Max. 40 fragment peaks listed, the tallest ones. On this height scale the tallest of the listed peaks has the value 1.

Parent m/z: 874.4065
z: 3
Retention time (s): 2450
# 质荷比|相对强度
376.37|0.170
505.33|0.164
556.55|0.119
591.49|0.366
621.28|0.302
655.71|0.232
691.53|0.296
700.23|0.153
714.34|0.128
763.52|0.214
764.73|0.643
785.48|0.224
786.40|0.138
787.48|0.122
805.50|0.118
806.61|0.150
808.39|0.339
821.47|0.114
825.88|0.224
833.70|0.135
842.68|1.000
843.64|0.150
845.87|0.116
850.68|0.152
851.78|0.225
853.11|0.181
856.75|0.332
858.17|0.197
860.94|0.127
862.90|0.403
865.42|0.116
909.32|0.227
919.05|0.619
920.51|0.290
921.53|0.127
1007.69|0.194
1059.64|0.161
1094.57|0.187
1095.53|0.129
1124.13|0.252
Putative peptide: [TMT6plex]-LDHGEESNESAESSS[Formyl]NWEK[TMT6plex]
How sure: 0.40
Runners-up: [TMT6plex]-LDHGEESNESAESS[Formyl]SNWEK[TMT6plex], probability 0.30; [TMT6plex]-LDHGEESNESAES[Formyl]SSNWEK[TMT6plex], probability 0.20
These differ only in where the modification sits.
Protein match: SWI/SNF-related matrix-associated actin-dependent regulator of chromatin subfamily A containing DEAD/H box 1 (SMARCAD1, Q9H4L7); Protein positions: 233-251; Species: Homo sapiens; Neutral mass: 2620.198 Da
What each peak is (best match):
ion	m/z
b14-H2O++	842.68
b12++	764.73
y13++	856.75
b9++	621.28
y3 or y10++	691.53
y5	920.51
b14++	851.78
b5-H2O	763.52
y6	1007.69
y7	1094.57
y1	376.37
y2	505.33
y7 isotope	1095.53
y5 isotope	921.53
b8++	556.55
y4	805.50

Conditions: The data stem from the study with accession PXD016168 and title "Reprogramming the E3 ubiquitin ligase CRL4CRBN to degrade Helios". Sample species: Homo sapiens. The sample: run type: fraction series; strain: Jurkat; material: cells; health: T-cell acute lymphoblastic leukemia cell line; time: 4 hours; tmt channels: vehicle (DMSO) x3, ALV1 1 µM, ALV2 1 µM; fraction: 23. Digestion protease: trypsin. Fragmentation: CID; instrument: Orbitrap Fusion Lumos. Fragment tolerance: 0.5 m/z.